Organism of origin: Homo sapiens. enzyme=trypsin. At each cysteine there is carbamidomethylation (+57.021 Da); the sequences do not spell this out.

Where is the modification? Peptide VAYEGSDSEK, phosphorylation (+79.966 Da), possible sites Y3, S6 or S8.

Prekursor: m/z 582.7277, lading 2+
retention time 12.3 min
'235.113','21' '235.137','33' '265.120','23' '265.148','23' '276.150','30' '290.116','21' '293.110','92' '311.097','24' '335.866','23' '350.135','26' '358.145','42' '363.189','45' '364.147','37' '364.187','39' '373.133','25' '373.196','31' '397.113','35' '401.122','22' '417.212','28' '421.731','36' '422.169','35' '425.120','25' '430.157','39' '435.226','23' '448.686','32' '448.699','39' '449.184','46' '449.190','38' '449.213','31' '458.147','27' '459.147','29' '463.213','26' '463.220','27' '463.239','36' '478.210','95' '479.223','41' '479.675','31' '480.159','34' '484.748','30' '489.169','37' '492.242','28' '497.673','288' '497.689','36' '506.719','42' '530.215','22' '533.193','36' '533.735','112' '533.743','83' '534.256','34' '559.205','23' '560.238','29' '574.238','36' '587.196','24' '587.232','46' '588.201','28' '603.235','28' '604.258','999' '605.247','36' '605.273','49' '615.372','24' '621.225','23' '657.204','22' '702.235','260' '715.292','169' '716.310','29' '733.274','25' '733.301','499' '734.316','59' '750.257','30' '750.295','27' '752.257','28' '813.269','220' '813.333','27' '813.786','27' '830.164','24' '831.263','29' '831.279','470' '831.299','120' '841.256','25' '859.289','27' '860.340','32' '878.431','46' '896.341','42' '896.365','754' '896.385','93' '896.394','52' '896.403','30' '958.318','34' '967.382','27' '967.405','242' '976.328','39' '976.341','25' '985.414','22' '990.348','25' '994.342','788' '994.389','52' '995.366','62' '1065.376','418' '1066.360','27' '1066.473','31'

A modification at S6 accounts for y3 at 363.189 and y4 at 478.210, whereas one at S8 does not. b4 at 463.220, y6 at 702.235 and y7 at 831.279 can be explained by S6 but not by Y3. Modified at S6: VAYEGS[+79.9663]DSEK.

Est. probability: 0.98
Peak labels:
y3	363.189
y4	478.210
y6	702.235
y7	831.279
y8	994.342
y8++	497.673
y9	1065.376
y9++	533.193
b4	463.220
y6-H3PO4	604.258
y7-H3PO4	733.301
y7-H2O	813.269
y8-H3PO4	896.365
y8-H2O	976.328
y8-H3PO4++	448.686
y9-H3PO4	967.405
a4	435.226
p-H3PO4++	533.735
internal YEG	350.135